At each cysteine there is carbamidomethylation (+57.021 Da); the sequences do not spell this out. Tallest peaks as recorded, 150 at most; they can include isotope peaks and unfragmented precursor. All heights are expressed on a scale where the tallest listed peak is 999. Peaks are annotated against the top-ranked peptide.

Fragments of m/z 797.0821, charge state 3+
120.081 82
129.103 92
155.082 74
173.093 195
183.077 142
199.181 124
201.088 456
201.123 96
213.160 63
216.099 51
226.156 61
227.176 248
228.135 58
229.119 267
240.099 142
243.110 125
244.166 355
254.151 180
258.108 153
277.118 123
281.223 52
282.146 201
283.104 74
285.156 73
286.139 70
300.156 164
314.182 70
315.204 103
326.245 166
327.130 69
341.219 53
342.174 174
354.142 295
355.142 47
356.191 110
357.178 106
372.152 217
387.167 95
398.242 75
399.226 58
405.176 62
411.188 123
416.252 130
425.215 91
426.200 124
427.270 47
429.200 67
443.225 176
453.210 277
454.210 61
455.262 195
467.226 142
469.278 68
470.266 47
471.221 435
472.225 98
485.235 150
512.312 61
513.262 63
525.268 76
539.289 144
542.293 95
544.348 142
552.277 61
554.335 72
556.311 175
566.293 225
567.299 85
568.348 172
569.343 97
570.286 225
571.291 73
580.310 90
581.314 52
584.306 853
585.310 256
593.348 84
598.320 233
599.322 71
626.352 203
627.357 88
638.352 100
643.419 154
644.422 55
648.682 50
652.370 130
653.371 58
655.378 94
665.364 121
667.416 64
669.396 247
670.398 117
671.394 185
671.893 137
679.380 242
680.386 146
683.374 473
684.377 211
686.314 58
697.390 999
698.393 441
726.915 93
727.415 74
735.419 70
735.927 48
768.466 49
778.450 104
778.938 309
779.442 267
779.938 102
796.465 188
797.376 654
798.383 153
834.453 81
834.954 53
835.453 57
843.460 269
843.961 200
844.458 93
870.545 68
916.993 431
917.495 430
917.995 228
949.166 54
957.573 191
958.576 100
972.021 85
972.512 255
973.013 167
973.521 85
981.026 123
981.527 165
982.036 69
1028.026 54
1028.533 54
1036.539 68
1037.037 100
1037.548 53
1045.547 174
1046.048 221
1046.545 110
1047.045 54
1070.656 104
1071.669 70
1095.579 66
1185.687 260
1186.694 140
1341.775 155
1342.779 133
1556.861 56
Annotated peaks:
201.088,b2
916.993,y17²⁺
917.495,y17²⁺+i
244.166,y2
778.938,y15²⁺
843.460,y16²⁺
779.442,y15²⁺+i
1185.687,y11
972.512,y18-NH3²⁺
917.995,y17²⁺+2i
1046.048,y19²⁺+i
282.146,b3-H2O
843.961,y16²⁺+i
173.093,a2
957.573,y9
671.394,y13²⁺
1045.547,y19²⁺
973.013,y18-NH3²⁺+i
981.527,y18²⁺+i
300.156,b3
1341.775,y13
643.419,y6
544.348,y5
183.077,b2-H2O
1186.694,y11+i
671.893,y13²⁺+i
1342.779,y13+i
416.252,y4
411.188,b4-H2O
981.026,y18²⁺
1046.545,y19²⁺+2i
357.178,int. VEQ
1070.656,y10
315.204,y3
779.938,y15²⁺+2i
958.576,y9+i
1037.037,y19-NH3²⁺
387.167,int. EQF-H2O
844.458,y16²⁺+2i
726.915,y14-NH3²⁺
129.103,y1-H2O
973.521,y18-NH3²⁺+2i
972.021,y18-H2O²⁺
593.348,y11²⁺
120.081,imm F
834.453,y16-H2O²⁺
398.242,y4-H2O
727.415,y14-NH3²⁺+i
285.156,int. QGV
735.419,y14²⁺
982.036,y18²⁺+2i
1036.539,y19-H2O²⁺
870.545,y8
429.200,b4
405.176,int. EQF
226.156,y2-H2O
399.226,y4-NH3
686.314,b6-H2O
835.453,y16-H2O²⁺+2i
1556.861,y15
644.422,y6+i
1047.045,y19²⁺+3i
834.954,y16-H2O²⁺+i
735.927,y14²⁺+i
Proposed sequence: EAVEQFESQGVDLSNIVKTAPK - 0.99
Modifications: none
Protein: Armadillo repeat-containing protein 6 (ARMC6, Q6NXE6)
Neutral mass: 2388.224 Da

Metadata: The sample material stems from Homo sapiens. Proteolytic enzyme: trypsin. Fragmentation technique: HCD.